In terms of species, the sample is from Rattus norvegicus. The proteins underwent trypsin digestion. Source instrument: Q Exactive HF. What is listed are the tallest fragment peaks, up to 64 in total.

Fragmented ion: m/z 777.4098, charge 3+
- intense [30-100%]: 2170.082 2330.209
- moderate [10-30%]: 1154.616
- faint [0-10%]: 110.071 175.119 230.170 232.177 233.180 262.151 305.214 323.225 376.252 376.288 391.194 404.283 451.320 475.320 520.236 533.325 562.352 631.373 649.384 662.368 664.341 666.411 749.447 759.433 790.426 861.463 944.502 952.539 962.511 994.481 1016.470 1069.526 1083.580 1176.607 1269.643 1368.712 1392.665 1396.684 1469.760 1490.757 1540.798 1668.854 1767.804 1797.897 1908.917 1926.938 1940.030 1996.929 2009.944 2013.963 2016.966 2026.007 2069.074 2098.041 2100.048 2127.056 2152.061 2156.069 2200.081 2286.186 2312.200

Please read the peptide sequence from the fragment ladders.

From precursor m/z 777.4098 and charge 3+, the neutral mass comes to 2329.208 Da.

y ions in order from the C-terminus, measured from water plus a proton (19.018):
y1 175.119: +156.101 = R
y2 262.151: +87.032 = S
y3 391.194: +129.043 = E
y4 520.236: +129.042 = E
y5 952.539: +432.303 = K(+304.21)
y6 1083.580: +131.041 = M
y7 1154.616: +71.036 = A
y8 1269.643: +115.027 = D
y9 1368.712: +99.069 = V
y10 1469.760: +101.048 = T
y11 1540.798: +71.038 = A
y12 1668.854: +128.056 = Q
y13 1797.897: +129.043 = E
y14 1926.938: +129.041 = E
The gap from the last y ion to the whole peptide (MH+) is 403.28, which corresponds to V with the terminal +304.21

b-ion series, N-terminus onward, starting at 1.007 (a proton):
b1 404.283: +403.276 = V with the terminal +304.21
b2 533.325: +129.042 = E
b3 662.368: +129.043 = E
b4 790.426: +128.058 = Q
b5 861.463: +71.037 = A
b6 962.511: +101.048 = T
b8 1176.607: +214.096 = maybe D + V; order not shown
b? 1940.030: +763.423 = unidentified residues
b? 2069.074: +129.044 = E
Difference between MH+ less water and the last b ion: 243.13 = maybe R + S; order not shown

It matches [+304.2071]-VEEQATVDAMK[+304.2071]EESR, which is 2329.208 Da by calculation.

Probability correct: 0.99
Identified fragments: 175.119 = y1+, 262.151 = y2+, 305.214 = intact tag, 376.288 = a1+, 391.194 = y3+, 404.283 = b1+, 520.236 = y4+, 533.325 = b2+, 662.368 = b3+, 790.426 = b4+, 861.463 = b5+, 944.502 = b6-H2O+, 952.539 = y5+, 962.511 = b6+, 1083.580 = y6+, 1154.616 = y7+, 1176.607 = b8+, 1269.643 = y8+, 1368.712 = y9+, 1469.760 = y10+, 1540.798 = y11+, 1668.854 = y12+, 1797.897 = y13+, 1908.917 = y14-H2O+, 1926.938 = y14+, 1940.030 = b12+, 2069.074 = b13+, 2330.209 = parent+